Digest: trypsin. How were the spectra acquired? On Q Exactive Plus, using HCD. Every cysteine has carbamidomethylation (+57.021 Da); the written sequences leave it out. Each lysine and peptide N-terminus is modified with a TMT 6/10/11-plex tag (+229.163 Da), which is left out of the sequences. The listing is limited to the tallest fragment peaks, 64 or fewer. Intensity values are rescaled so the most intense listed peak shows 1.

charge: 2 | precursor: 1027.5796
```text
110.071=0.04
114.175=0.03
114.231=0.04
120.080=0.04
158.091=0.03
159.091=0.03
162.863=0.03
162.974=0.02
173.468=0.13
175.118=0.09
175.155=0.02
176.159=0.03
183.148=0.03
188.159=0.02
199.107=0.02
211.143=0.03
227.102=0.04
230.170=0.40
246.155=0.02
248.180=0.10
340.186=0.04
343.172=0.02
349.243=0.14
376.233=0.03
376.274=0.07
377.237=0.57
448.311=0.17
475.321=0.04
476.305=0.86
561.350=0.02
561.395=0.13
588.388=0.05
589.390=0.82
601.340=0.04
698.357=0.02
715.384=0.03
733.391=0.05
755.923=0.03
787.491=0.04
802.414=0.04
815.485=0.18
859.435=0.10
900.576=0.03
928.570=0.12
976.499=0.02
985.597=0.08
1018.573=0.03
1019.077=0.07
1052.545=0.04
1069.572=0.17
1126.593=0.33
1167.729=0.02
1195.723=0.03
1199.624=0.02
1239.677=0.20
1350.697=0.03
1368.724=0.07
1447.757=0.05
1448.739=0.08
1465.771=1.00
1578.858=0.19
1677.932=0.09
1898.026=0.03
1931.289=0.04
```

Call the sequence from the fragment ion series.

Precursor m/z 1027.5796 at 2+ works out to 2053.145 Da neutral mass.

y-ion series, C-terminus onward, starting at 19.018 (water plus a proton):
y1 175.118: +156.100 = R
y2 246.155: +71.037 = A
y ion 601.340: +355.185 = residues left unassigned
y ion 715.384: +114.044 = N
y ion 802.414: +87.030 = S
y ion 859.435: +57.021 = G
y ion 1069.572: +210.137 = a gap that fits L/I + P (order open)
y ion 1126.593: +57.021 = G
y ion 1239.677: +113.084 = L/I
y ion 1368.724: +129.047 = E
y ion 1465.771: +97.047 = P
y ion 1578.858: +113.087 = L/I
y ion 1677.932: +99.074 = V
Subtracting the last y ion from MH+: 376.22 = F with the terminal +229.16

From a start of one proton (1.007), the b ions read from the N-terminal end:
b1 377.237: +376.230 = F with the terminal +229.16
b2 476.305: +99.068 = V
b3 589.390: +113.085 = L/I
b5 815.485: +226.095 = a gap that fits E + P (order open)
b6 928.570: +113.085 = L/I
b7 985.597: +57.027 = G
b9 1195.723: +210.126 = a gap that fits L/I + P (order open)

These steps get as far as FVLPELG[210.126 Da]GSN[355.185 Da]AR, leaving the gaps open. Leu and Ile weigh the same, so both are written L.

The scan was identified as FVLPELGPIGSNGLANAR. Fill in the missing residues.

PI accounts for the 210.126 gap (calc. 210.137).
GLAN accounts for the 355.185 gap (calc. 355.186).
Total: 2053.152 Da calculated, 2053.145 Da from the precursor.

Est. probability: 99%
Fragment ions: imm F (120.080) | y1-NH3 (158.091) | y1 (175.118) | LP-CO internal (183.148) | PE-CO internal (199.107) | LP internal (211.143) | PE internal (227.102) | cleaved tag (230.170) | y2 (246.155) | LPE internal (340.186) | y3-NH3 (343.172) | a1 (349.243) | b1 (377.237) | a2 (448.311) | b2 (476.305) | a3 (561.395) | b3 (589.390) | y6 (601.340) | y7-NH3 (698.357) | y7 (715.384) | y15++ (733.391) | a5 (787.491) | y8 (802.414) | b5 (815.485) | y9 (859.435) | a6 (900.576) | b6 (928.570) | b7 (985.597) | parent-H2O++ (1018.573) | parent-H2O++ iso1 (1019.077) | y11-NH3 (1052.545) | y11 (1069.572) | y12 (1126.593) | a9 (1167.729) | b9 (1195.723) | y13 (1239.677) | y14 (1368.724) | y15-H2O (1447.757) | y15-NH3 (1448.739) | y15 (1465.771) | y16 (1578.858) | y17 (1677.932)